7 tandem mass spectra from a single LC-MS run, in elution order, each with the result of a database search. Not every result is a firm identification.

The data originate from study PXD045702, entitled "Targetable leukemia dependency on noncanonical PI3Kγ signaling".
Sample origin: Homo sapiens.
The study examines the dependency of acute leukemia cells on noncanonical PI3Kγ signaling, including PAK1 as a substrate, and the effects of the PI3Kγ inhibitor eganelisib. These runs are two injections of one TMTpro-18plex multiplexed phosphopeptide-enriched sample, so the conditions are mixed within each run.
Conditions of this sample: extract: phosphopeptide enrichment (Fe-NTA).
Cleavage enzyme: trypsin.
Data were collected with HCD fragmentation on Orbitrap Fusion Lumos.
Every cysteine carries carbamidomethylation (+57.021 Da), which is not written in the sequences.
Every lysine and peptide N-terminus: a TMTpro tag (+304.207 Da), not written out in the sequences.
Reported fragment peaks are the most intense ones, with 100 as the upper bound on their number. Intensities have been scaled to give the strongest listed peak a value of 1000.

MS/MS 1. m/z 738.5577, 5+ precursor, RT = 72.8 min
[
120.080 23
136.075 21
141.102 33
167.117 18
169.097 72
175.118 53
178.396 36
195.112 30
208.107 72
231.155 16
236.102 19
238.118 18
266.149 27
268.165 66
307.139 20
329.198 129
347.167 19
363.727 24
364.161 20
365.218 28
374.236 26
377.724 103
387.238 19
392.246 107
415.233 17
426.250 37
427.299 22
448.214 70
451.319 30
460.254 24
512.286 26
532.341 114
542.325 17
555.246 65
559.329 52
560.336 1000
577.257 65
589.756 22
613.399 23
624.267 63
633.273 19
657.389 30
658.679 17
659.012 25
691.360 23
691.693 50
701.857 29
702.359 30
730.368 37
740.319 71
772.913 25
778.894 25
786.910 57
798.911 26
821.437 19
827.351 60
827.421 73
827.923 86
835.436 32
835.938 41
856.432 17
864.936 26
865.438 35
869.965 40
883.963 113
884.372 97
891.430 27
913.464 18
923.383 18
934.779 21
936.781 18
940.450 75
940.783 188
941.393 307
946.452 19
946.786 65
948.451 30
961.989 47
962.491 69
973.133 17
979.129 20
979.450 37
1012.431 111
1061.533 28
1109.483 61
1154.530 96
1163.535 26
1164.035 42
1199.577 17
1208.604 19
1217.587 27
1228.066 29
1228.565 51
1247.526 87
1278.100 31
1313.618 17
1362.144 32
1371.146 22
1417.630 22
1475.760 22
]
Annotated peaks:
- 175.118: y1 +R
- 347.167: y3 +GD
- 448.214: y4 +T
- 577.257: y5 +E
- 740.319: y6 +Y
- 827.351: y7 +S
- 884.372: y8 +G
- 941.393: y9 +G
- 1012.431: y10 +A
- 1109.483: y11 +P
- 555.246: y11++
- 392.246: b1 +S
- 560.336: b3 +PA
- 657.389: b4 +P
- 923.383: y9-H2O
- 589.756: y12-H3PO4++
- 633.273: y13-H3PO4++
- 1163.535: y24-H3PO4++
- 542.325: b3-H2O
- 532.341: a3
- 141.102: internal PA-CO
- 167.117: internal PP-CO
- 169.097: internal PA
- 195.112: internal PP
- 266.149: internal PAP
- 268.165: internal PAV
- 365.218: internal PPAV
- 415.233: internal PAVF
- 460.254: internal PAPPP
- 512.286: internal PPAVF
- 120.080: imm. F
- 136.075: imm. Y
- 1164.035: y24-H3PO4++ isotope
Best match: SPAPPPPAVFPAARPEPGDGLSS(ph)PAGGSYETGDR, probability 95%
PTMs: phosphorylation on S23
Mass error: -0.3 ppm
Share of listed intensity explained: 50%

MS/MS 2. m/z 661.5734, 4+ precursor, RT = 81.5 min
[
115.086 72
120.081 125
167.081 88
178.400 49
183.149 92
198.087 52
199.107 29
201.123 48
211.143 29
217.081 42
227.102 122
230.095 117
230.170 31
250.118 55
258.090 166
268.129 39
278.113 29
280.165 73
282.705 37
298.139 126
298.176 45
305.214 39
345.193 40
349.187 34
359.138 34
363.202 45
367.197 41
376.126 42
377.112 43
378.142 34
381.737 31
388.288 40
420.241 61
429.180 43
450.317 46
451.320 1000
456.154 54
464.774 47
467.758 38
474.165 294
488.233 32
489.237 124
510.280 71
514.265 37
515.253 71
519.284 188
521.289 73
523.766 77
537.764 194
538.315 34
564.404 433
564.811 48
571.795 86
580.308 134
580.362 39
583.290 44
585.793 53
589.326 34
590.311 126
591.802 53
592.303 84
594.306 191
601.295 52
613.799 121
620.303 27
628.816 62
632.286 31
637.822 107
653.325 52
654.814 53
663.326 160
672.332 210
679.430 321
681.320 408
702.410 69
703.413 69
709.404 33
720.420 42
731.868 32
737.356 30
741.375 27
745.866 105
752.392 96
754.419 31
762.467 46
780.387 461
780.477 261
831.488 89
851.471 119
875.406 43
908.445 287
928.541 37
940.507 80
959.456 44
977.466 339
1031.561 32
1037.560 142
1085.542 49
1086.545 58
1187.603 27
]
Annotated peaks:
- 451.320: y1 +K
- 564.404: y2 +L
- 282.705: y2++
- 679.430: y3 +D
- 780.477: y4 +T
- 940.507: y5 +C
- 1037.560: y6 +P
- 519.284: y6++
- 420.241: b1 +D
- 521.289: b2 +T
- 681.320: b3 +C
- 780.387: b4 +V
- 908.445: b5 +Q
- 762.467: y4-H2O
- 381.737: y4-H2O++
- 510.280: y6-H2O++
- 977.466: b6-H3PO4
- 1187.603: b8-H3PO4
- 653.325: a3
- 752.392: a4
- 183.149: internal PI-CO
- 201.123: internal IS
- 211.143: internal PI
- 217.081: internal TD
- 230.095: internal PC-CO
- 258.090: internal PC
- 280.165: internal PIS-H2O
- 298.176: internal PIS
- 359.138: internal PCT
- 377.112: internal CTD
- 378.142: internal S(ph)PI
- 474.165: internal PCTD
- 120.081: imm. F
- 305.214: whole tag
Best match: DTCVQS(ph)PISSFPCTDLK, probability 99%
PTMs: phosphorylation on S6
Mass error: +1.0 ppm
Share of listed intensity explained: 56%
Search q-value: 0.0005

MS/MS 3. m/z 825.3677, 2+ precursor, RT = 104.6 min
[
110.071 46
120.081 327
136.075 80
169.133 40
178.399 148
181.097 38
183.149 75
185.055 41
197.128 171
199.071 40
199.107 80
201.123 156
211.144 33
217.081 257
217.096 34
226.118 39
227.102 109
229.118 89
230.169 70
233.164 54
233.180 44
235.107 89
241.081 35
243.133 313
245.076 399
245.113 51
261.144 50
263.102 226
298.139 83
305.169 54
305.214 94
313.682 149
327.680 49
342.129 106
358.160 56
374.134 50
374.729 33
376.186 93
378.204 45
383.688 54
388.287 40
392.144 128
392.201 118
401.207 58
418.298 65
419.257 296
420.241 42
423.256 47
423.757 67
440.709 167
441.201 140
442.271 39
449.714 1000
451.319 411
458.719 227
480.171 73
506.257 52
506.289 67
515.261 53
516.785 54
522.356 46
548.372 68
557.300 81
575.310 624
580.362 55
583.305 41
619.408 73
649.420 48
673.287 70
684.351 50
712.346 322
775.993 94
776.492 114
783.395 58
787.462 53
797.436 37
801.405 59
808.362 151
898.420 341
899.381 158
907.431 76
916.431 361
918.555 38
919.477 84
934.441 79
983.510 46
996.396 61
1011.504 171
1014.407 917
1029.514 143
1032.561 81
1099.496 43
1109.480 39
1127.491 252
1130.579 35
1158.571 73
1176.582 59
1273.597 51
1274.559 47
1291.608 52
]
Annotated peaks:
- 261.144: y2 +EI
- 419.257: b1 +N
- 506.289: b2 +S
- 673.287: b3 +S(ph)
- 899.381: b5 +PE
- 1014.407: b6 +D
- 1127.491: b7 +L
- 1274.559: b8 +F
- 243.133: y2-H2O
- 358.160: y3-H2O
- 575.310: b3-H3PO4
- 801.405: b5-H3PO4
- 916.431: b6-H3PO4
- 996.396: b6-H2O
- 1029.514: b7-H3PO4
- 1109.480: b7-H2O
- 1176.582: b8-H3PO4
- 1291.608: b9-H3PO4
- 1099.496: a7
- 342.129: internal PED
- 374.134: internal FDE-H2O
- 376.186: internal DLF
- 392.144: internal FDE
- 120.081: imm. F
- 305.214: whole tag
Best match: NSS(ph)PEDLFDEI, probability 99%
PTMs: phosphorylation on S3
Mass error: +0.9 ppm
Share of listed intensity explained: 36%
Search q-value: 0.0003

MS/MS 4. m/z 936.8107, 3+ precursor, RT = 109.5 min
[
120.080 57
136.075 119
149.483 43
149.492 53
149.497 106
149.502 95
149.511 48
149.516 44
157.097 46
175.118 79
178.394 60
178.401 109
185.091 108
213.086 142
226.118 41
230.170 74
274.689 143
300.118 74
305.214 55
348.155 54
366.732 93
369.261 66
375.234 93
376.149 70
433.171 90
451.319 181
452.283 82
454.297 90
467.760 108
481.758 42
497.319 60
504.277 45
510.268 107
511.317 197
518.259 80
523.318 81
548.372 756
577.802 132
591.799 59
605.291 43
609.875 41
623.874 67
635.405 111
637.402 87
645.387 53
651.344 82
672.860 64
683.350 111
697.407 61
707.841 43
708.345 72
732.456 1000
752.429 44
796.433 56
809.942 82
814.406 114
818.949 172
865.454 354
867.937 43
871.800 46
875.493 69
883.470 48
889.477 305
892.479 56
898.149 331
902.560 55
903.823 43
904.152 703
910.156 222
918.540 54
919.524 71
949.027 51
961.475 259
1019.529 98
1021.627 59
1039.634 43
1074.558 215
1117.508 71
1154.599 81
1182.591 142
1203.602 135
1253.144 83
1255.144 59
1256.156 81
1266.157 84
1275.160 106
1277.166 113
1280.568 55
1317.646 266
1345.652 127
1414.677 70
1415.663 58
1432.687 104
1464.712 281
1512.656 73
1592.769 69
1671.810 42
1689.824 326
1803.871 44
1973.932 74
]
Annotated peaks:
- 175.118: y1 +R
- 375.234: y3 +VT
- 504.277: y4 +E
- 651.344: y5 +F
- 814.406: y6 +Y
- 961.475: y7 +F
- 1074.558: y8 +I
- 1203.602: y9 +E
- 1317.646: y10 +N
- 1464.712: y11 +F
- 1592.769: y12 +Q
- 1689.824: y13 +P
- 1803.871: y14 +N
- 369.261: b1++ +K
- 672.860: b6++
- 867.937: b9++ +FNE
- 1671.810: y13-H2O
- 1973.932: y16-H3PO4
- 454.297: b3-H3PO4++
- 1021.627: b4-H3PO4
- 511.317: b4-H3PO4++
- 623.874: b6-H3PO4++
- 697.407: b7-H3PO4++
- 818.949: b9-H3PO4++
- 875.493: b10-H3PO4++
- 949.027: b11-H3PO4++
- 904.152: prec-H3PO4+++
- 120.080: imm. F
- 136.075: imm. Y
- 305.214: whole tag
Best match: KTS(ph)NPQFNEIFYFEVTR, probability 90%; alternatively KT(ph)SNPQFNEIFYFEVTR, probability 10%
PTMs: phosphorylation on S3
Mass error: -2.8 ppm
Share of listed intensity explained: 33%

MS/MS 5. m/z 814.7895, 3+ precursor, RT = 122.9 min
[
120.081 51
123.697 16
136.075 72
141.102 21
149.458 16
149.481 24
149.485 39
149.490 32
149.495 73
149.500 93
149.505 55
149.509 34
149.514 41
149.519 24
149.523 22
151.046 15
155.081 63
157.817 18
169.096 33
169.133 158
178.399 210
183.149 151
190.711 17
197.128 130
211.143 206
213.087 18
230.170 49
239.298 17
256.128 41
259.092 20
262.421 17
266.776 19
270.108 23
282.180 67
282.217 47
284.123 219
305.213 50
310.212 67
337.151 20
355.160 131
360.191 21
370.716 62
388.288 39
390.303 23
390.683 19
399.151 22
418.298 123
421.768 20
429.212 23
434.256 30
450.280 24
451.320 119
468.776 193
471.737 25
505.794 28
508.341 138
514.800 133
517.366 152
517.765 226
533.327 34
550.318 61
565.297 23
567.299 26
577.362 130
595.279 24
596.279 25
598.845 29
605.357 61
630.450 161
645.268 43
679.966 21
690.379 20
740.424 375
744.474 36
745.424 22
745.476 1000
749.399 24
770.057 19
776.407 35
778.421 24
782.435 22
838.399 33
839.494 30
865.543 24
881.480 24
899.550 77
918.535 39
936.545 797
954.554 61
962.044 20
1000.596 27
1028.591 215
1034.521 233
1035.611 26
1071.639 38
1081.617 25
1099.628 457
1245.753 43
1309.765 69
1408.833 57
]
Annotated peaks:
- 451.320: y1 +K
- 508.341: y2 +G
- 838.399: y4 +YS(ph)
- 1034.521: y6 +PV
- 517.765: y6++
- 567.299: y7++ +V
- 418.298: b1 +L
- 517.366: b2 +V
- 630.450: b3 +L
- 745.476: b4 +D
- 899.550: b6 +PG
- 1028.591: b7 +E
- 1099.628: b8 +A
- 1309.765: b10 +PL
- 1408.833: b11 +V
- 577.362: y3-H3PO4
- 740.424: y4-H3PO4
- 370.716: y4-H3PO4++
- 839.494: y5-H3PO4
- 936.545: y6-H3PO4
- 468.776: y6-H3PO4++
- 1035.611: y7-H3PO4
- 1245.753: y9-H3PO4
- 1081.617: b8-H2O
- 390.303: a1
- 1000.596: a7
- 1071.639: a8
- 141.102: internal AP-CO
- 155.081: internal PG
- 169.096: internal AP
- 169.133: internal VP-CO
- 183.149: internal PL-CO
- 197.128: internal VP
- 211.143: internal PL
- 213.087: internal DP
- 270.108: internal DPG
- 282.180: internal APL
- 284.123: internal PGE
- 310.212: internal PLV
- 355.160: internal PGEA
- 360.191: internal PVY
- 399.151: internal DPGE
- 565.297: internal PGEAPL
- 136.075: imm. Y
- 305.213: whole tag
Best match: LVLDPGEAPLVPVYS(ph)GK, probability 99%
PTMs: phosphorylation on S15
Mass error: -0.1 ppm
Share of listed intensity explained: 76%

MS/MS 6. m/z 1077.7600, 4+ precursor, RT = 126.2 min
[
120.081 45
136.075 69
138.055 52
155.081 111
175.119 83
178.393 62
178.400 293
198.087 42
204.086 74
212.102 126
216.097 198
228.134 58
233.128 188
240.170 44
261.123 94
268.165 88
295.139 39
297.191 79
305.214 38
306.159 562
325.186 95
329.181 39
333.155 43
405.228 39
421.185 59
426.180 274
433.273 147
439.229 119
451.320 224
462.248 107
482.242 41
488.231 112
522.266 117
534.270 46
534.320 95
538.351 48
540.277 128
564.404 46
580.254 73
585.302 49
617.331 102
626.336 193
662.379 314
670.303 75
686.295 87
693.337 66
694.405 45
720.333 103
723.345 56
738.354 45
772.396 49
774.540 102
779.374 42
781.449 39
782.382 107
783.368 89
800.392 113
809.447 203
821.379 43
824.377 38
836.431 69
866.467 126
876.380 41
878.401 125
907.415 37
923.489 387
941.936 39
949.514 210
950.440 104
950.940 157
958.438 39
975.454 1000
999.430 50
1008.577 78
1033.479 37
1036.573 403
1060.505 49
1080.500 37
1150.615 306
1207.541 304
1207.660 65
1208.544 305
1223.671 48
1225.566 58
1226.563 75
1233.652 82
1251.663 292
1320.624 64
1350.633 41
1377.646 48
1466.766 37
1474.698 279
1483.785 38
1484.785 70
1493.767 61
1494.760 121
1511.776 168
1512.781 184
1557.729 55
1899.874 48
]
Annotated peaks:
- 175.119: y1 +R
- 306.159: y2 +M
- 421.185: y3 +D
- 534.270: y4 +L
- 720.333: y6 +GE
- 821.379: y7 +T
- 878.401: y8 +G
- 975.454: y9 +P
- 488.231: y9++
- 1207.541: y11 +MT
- 1320.624: y12 +L
- 1377.646: y13 +G
- 1474.698: y14 +P
- 999.430: y19++
- 433.273: b1 +Q
- 534.320: b2 +T
- 662.379: b3 +Q
- 809.447: b4 +F
- 866.467: b5 +G
- 923.489: b6 +G
- 1036.573: b7 +L
- 1150.615: b8 +N
- 1251.663: b9 +T
- 1511.776: b11 +PY
- 1557.729: y15-H3PO4
- 779.374: y15-H3PO4++
- 1899.874: y19-H3PO4
- 950.440: y19-H3PO4++
- 1080.500: y21-H3PO4++
- 1233.652: b9-H2O
- 1493.767: b11-H2O
- 1494.760: b11-NH3
- 781.449: a4
- 1008.577: a7
- 1223.671: a9
- 1483.785: a11
- 155.081: internal PG
- 198.087: internal NT-H2O
- 212.102: internal PGG
- 216.097: internal NT
- 228.134: internal LN
- 233.128: internal PY-CO
- 261.123: internal PY
- 268.165: internal PGL
- 325.186: internal PGGL
- 329.181: internal LNT
- 333.155: internal QFG
- 439.229: internal PGGLN
- 540.277: internal PGGLNT
- 585.302: internal PYPGGL
- 120.081: imm. F
- 136.075: imm. Y
- 305.214: whole tag
- 950.940: y19-H3PO4++ isotope
- 1208.544: y11 isotope
- 1512.781: b11 isotope
Best match: QTQFGGLNTPYPGGLNTPYPGGMT(ph)PGLMTPGTGELDMR, probability 99%
PTMs: phosphorylation on T24
Mass error: +1.1 ppm
Share of listed intensity explained: 69%
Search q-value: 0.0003

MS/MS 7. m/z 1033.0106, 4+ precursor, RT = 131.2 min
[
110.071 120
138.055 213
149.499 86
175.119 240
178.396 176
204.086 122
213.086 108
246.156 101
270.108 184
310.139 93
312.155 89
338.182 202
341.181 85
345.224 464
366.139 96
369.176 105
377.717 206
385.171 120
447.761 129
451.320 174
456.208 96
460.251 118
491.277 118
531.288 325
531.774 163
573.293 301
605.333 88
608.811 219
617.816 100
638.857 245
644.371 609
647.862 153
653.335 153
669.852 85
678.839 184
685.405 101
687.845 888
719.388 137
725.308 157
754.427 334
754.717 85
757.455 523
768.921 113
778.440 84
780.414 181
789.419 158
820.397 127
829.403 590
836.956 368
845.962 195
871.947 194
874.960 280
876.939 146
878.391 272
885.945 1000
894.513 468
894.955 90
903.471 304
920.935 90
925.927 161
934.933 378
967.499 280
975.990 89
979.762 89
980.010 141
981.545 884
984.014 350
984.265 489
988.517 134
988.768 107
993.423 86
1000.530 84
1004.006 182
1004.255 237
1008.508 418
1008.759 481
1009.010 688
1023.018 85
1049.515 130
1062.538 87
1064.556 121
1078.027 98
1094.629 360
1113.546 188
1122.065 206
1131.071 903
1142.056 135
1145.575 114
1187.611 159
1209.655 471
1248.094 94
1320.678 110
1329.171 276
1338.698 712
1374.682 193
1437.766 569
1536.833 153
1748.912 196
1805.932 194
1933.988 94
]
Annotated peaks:
- 175.119: y1 +R
- 246.156: y2 +A
- 345.224: y3 +V
- 460.251: y4 +D
- 531.288: y5 +A
- 644.371: y6 +L
- 757.455: y7 +L
- 894.513: y8 +H
- 447.761: y8++
- 981.545: y9 +S
- 491.277: y9++
- 1094.629: y10 +I
- 1209.655: y11 +D
- 605.333: y11++
- 1338.698: y12 +E
- 669.852: y12++
- 1437.766: y13 +V
- 719.388: y13++
- 1536.833: y14 +V
- 768.921: y14++
- 1748.912: y16 +PD
- 874.960: y16++
- 1805.932: y17 +G
- 903.471: y17++
- 1933.988: y19 +GA
- 967.499: y19++
- 1131.071: y22++ +PTE
- 1187.611: y23++ +L
- 1329.171: y26++ +PGE
- 685.405: b3 +SHR
- 1062.538: b6 +S(ph)PL
- 531.774: b6++
- 617.816: b8++ +TA
- 653.335: b9++ +A
- 878.391: b13++
- 934.933: b14++ +L
- 1320.678: y12-H2O
- 894.955: y17-NH3++
- 1023.018: y20-H2O++
- 1122.065: y22-H2O++
- 754.427: b4-H3PO4
- 377.717: b4-H3PO4++
- 1145.575: b7-H2O
- 573.293: b7-H2O++
- 608.811: b8-H2O++
- 1374.682: b10-H3PO4
- 687.845: b10-H3PO4++
- 829.403: b13-H3PO4++
- 885.945: b14-H3PO4++
- 925.927: b14-H2O++
- 1049.515: b17-H3PO4++
- 1078.027: b18-H3PO4++
- 1113.546: b19-H3PO4++
- 1142.056: b20-H3PO4++
- 1248.094: b22-H3PO4++
- 1008.508: prec-H3PO4++++
- 213.086: internal PD
- 270.108: internal GPD
- 312.155: internal PDV
- 338.182: internal ISH
- 369.176: internal GPDV
- 385.171: internal PTEG
- 456.208: internal PTEGA
- 110.071: imm. H
- 1008.759: prec-H3PO4++++ isotope
- 1009.010: prec-H3PO4++++ 2nd isotope
Best match: SHRS(ph)PLTAAS(ph)PGELPTEGAGPDVVEDISHLLADVAR, probability 60%; alternatively SHRS(ph)PLT(ph)AASPGELPTEGAGPDVVEDISHLLADVAR, probability 15%; alternatively S(ph)HRSPLTAAS(ph)PGELPTEGAGPDVVEDISHLLADVAR, probability 10%